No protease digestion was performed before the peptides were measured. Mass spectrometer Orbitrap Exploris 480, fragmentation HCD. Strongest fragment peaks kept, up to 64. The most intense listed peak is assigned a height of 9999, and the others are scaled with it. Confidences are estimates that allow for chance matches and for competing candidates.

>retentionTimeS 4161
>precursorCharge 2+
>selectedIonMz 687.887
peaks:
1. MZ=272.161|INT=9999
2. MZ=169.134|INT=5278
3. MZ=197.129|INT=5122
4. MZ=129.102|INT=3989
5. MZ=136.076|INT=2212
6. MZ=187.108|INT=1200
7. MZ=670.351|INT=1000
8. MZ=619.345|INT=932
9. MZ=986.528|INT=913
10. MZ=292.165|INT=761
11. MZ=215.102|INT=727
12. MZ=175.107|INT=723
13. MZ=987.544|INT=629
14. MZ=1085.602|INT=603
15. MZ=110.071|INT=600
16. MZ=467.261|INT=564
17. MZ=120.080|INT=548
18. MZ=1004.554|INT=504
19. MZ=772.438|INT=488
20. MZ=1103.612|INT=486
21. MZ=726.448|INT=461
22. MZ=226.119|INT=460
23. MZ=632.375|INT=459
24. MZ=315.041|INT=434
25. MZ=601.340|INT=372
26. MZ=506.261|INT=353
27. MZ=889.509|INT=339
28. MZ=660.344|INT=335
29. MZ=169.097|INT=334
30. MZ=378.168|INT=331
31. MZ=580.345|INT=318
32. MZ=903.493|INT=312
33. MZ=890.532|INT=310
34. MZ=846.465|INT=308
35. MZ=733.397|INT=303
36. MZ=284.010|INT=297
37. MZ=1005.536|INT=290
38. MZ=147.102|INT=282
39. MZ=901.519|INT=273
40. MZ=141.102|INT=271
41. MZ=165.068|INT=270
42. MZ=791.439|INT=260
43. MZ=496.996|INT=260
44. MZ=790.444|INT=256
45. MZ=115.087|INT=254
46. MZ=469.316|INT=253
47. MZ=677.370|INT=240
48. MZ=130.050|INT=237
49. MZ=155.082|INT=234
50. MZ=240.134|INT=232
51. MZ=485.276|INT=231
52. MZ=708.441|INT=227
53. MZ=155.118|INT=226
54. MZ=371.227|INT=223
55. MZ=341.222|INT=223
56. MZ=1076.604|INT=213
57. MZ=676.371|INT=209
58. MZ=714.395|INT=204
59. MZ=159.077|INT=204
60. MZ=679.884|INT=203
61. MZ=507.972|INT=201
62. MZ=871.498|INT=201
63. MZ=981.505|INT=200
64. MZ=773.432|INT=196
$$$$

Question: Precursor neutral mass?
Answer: Taking the proton mass 1.00728 off the m/z and then multiplying by 2 gives 1373.759 Da.

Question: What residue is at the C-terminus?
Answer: Glycine, i.e. G.

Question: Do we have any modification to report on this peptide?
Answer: No, none to report.

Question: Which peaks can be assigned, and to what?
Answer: y2 = 175.107; y3 = 272.161; y4 = 371.227; b2 = 215.102; b3 = 378.168; b4 = 506.261; b5 = 619.345; b6 = 676.371; b7 = 733.397; b8 = 846.465; b9 = 903.493; b10 = 1004.554; b11 = 1103.612; b5-H2O = 601.340; b10-H2O = 986.528; b11-H2O = 1085.602; a2 = 187.108; int(GT) = 159.077; int(VP-CO) = 169.134; int(VP) = 197.129; int(YK) = 292.165; Y immonium = 136.076

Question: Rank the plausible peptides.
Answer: DVYKIGGIGTVPVG 99%

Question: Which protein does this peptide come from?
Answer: Elongation factor 1-alpha 1 (EEF1A1, P68104), residues 252 to 265; the same sequence is also encoded elsewhere (other genes: 2).

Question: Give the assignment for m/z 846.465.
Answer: The ion observed at m/z 846.465 is b8. It represents the first 8 residues (DVYKIGGI), charge 1+.